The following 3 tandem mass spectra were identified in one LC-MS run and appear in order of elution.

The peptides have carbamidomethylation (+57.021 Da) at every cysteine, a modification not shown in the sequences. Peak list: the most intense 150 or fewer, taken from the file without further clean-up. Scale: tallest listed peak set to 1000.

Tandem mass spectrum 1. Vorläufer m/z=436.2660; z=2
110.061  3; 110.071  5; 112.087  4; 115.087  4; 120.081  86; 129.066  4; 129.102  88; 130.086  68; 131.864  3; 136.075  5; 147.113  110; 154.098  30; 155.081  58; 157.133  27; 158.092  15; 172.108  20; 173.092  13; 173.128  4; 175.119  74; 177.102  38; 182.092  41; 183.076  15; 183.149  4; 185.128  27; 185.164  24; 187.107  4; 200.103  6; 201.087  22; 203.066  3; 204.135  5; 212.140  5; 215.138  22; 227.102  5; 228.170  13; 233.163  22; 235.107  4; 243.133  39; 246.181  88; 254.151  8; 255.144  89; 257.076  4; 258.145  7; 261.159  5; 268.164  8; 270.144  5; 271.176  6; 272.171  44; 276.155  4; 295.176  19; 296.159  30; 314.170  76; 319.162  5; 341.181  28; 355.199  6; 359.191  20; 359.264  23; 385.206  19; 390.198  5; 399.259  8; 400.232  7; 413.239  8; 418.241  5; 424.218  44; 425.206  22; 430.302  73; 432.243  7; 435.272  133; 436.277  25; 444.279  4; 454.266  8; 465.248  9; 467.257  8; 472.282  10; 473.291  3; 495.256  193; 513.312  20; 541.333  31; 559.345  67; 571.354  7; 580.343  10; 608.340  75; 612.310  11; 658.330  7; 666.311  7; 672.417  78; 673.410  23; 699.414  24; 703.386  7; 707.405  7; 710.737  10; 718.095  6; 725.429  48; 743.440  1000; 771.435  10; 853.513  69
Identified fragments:
129.102 y1-H2O
130.086 y1-NH3
147.113 y1
172.108 a2
182.092 b2-H2O
183.076 b2-NH3
200.103 b2
228.170 y2-H2O
246.181 y2
295.176 b3-H2O
296.159 b3-NH3
314.170 ALE internal
359.264 y3
385.206 ALEA internal
413.239 EAIV internal
424.218 b4-H2O
425.206 b4-NH3
430.302 y4
495.256 b5-H2O
541.333 y5-H2O
559.345 y5
608.340 b6-H2O
707.405 b7-H2O
Candidate peptides:
1. QALEAIVK - 99%
Protein match: GTP cyclohydrolase 1 (LOC552075, A0A7M7RCS3); Protein's organism: Apis mellifera

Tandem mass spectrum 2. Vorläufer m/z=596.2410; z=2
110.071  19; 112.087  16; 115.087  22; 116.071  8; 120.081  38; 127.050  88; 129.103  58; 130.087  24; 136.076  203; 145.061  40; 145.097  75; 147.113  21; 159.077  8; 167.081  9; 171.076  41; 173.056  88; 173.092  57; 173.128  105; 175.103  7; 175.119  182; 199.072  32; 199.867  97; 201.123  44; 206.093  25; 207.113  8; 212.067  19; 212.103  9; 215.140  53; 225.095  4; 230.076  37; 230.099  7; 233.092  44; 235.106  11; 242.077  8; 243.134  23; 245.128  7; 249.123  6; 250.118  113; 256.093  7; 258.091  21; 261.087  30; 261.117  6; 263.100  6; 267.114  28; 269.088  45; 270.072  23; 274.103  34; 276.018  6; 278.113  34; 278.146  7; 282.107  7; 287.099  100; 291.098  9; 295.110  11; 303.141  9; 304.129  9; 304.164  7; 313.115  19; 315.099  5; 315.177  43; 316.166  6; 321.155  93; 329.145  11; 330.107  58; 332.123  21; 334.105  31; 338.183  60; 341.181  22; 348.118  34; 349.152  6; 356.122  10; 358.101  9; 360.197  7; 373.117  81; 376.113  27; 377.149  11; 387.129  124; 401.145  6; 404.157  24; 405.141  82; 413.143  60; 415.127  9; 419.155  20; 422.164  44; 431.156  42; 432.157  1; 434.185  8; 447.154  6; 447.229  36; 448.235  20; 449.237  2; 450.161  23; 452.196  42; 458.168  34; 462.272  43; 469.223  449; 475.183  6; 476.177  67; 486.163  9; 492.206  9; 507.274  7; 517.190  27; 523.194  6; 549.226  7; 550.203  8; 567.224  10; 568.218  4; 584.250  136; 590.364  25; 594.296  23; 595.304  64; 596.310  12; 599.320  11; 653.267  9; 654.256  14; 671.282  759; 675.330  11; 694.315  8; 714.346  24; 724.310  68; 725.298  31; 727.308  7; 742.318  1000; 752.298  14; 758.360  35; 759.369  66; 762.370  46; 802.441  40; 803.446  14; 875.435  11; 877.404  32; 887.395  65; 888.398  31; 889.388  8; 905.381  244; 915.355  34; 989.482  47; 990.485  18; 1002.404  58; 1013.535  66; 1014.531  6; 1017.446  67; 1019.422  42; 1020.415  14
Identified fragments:
112.087 immonium R-NH3
136.076 immonium Y
145.061 a2
159.077 AS internal
173.056 b2
175.119 y1
207.113 YA-CO internal
230.076 DN internal
235.106 YA internal
250.118 NY-CO internal
256.093 ASD-H2O internal
267.114 MY-CO internal
269.088 b3-H2O
270.072 b3-NH3
274.103 ASD internal
278.113 NY internal
287.099 b3
295.110 MY internal
321.155 y2-NH3
334.105 SDM internal
338.183 y2
349.152 NYA internal
405.141 ASDM internal
422.164 a4
450.161 b4
452.196 y3-NH3
469.223 y3
567.224 y4-NH3
584.250 y4
653.267 y5-H2O
654.256 y5-NH3
671.282 y5
724.310 y6-H2O
725.298 y6-NH3
742.318 y6
905.381 y7
1002.404 y8-NH3
1019.422 y8
Candidate peptides:
1. GDNYASDMYR - 99%
Protein match: Uncharacterized protein LOC408421 (408421, A0A7M7RBU2); Protein's organism: Apis mellifera

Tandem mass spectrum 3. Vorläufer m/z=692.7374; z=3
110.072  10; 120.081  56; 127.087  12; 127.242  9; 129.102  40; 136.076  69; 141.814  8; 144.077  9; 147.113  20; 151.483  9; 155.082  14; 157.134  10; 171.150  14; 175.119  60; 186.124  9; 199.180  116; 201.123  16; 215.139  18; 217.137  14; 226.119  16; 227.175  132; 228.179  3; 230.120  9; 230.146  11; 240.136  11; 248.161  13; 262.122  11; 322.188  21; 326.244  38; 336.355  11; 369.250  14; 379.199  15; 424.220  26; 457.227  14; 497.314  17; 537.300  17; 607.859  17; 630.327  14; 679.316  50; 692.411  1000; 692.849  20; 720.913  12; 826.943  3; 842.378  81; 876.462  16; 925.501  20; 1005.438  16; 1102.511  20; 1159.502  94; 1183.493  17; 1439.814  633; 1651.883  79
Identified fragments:
175.119 y1
199.180 a2
226.119 PQ internal
227.175 b2
228.179 b2 M+1
326.244 b3
607.859 y11^2
1439.814 y13
1651.883 y15
Candidate peptides:
1. LIVVPDPQPPSRPLPPTPR - 90%
Protein match: non-specific serine/threonine protein kinase (LOC413504, A0A7M7MP79); Protein's organism: Apis mellifera

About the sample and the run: In terms of species, the sample is from Apis mellifera. The study asks why honey bees selected for royal jelly production raise far more queens, focusing on sensory differences in nurse bees. Antennal proteomes of nurse bees from unselected Italian bees and royal jelly bees (3 colonies each) were compared by label-free quantification. Nurse bee antennae homogenized in liquid nitrogen, urea/thiourea/CHAPS lysis, trypsin digestion, high pH reversed-phase fractionation into 7 fractions; nano-LC-MS/MS on Q Exactive HF with EASY-nLC 1200; label-free quantification in PEAKS. Digest: trypsin.